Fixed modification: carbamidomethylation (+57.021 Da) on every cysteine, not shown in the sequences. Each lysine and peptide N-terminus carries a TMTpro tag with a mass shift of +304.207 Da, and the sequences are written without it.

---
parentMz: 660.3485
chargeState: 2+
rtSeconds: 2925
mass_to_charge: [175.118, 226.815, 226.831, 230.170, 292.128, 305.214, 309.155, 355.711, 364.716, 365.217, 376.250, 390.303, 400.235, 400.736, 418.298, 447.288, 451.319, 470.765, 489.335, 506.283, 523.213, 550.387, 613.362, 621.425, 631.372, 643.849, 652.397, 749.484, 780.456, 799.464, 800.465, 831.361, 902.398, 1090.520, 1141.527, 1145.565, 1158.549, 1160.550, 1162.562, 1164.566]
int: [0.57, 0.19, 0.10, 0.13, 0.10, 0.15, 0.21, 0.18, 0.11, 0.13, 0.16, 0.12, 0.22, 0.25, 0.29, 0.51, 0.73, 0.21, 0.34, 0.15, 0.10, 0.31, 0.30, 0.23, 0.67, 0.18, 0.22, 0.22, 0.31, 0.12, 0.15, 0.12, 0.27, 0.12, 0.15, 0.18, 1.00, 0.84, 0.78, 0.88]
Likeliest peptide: LAYQYSDR - almost certain, 99%
Molecular formula: C53[13C]7H91N13[15N]2O18
Calculated mass: 1318.6842 Da
Intensity explained: 21%
Bond coverage: 5 of 7
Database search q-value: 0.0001
Precursor neutral mass: 1318.682 Da
Order taken from the database: Y5-D7
What each peak is:
ion	m/z
y1	175.12
tag ion	305.21
a1	390.30
b1	418.30
b2	489.34
y4-NH3	523.21
b3	652.40
b4	780.46
y6	831.36
y7	902.40
Looks chimeric with: AAPSPAASAAQGAAVK/3 at m/z 659.39, with b2 447.29, y1 451.32, y2 550.39, y3 621.43, b4 631.37, y5 749.48, b6 799.46

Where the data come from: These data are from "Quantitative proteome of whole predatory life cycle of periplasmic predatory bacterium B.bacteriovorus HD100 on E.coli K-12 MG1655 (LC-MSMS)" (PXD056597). Material from Bdellovibrio bacteriovorus HD100 was analysed. Conditions of this sample: strain: HD100 and K-12 MG1655; material: cell pellet; genotype: wild type; medium: Ca/HEPES buffer. The sample was digested using trypsin. Data were collected on Orbitrap Fusion Lumos.